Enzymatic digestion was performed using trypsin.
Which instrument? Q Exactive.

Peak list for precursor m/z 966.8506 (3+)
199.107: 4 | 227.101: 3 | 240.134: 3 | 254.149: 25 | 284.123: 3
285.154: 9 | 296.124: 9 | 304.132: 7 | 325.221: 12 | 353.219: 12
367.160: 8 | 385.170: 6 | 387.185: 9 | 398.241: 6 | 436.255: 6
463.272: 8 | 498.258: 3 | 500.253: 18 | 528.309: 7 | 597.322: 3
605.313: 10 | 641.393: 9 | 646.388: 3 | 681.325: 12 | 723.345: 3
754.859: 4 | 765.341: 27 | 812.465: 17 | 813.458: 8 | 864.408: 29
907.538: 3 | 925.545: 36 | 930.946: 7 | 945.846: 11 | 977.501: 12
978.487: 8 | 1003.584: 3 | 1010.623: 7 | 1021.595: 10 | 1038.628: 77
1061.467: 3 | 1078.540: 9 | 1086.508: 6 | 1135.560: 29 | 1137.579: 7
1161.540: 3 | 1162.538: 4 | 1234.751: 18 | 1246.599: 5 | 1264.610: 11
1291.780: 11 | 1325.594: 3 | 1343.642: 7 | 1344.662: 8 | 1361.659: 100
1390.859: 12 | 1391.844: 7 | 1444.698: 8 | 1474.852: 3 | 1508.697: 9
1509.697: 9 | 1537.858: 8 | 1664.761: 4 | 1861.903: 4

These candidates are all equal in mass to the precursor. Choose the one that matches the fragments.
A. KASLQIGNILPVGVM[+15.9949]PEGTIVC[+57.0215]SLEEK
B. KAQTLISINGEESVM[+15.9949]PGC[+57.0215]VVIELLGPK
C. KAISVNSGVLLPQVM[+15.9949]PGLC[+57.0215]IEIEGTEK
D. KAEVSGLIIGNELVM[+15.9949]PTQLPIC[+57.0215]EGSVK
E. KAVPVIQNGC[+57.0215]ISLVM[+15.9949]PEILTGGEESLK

Best fit: A

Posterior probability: 99%
Labelled peaks:
  605.313 y5
  765.341 y6
  864.408 y7
  977.501 y8
  1078.540 y9
  1135.560 y10
  1264.610 y11
  1361.659 y12
  681.325 y12^2
  1508.697 y13
  754.859 y13^2
  1664.761 y15
  930.946 y17^2
  528.309 b5
  641.393 b6
  812.465 b8
  925.545 b9
  463.272 b9^2
  1038.628 b10
  1234.751 b12
  1291.780 b13
  646.388 b13^2
  1390.859 b14
  1537.858 b15
  387.185 y3-H2O
  1246.599 y11-H2O
  1343.642 y12-H2O
  1344.662 y12-NH3
  1444.698 y13-CH4SO
  978.487 y18-H2O^2
  907.538 b9-H2O
  1021.595 b10-NH3
  199.107 int PE-CO
  227.101 int PE
  254.149 int PVG
  284.123 int PEG
  285.154 int IGN
  304.132 int GVM[+15.9949]
  353.219 int PVGV
  385.170 int PEGT
  398.241 int IGNI
  498.258 int PEGTI
  500.253 int PVGVM[+15.9949]
  597.322 int PEGTIV
  1509.697 y13 isotope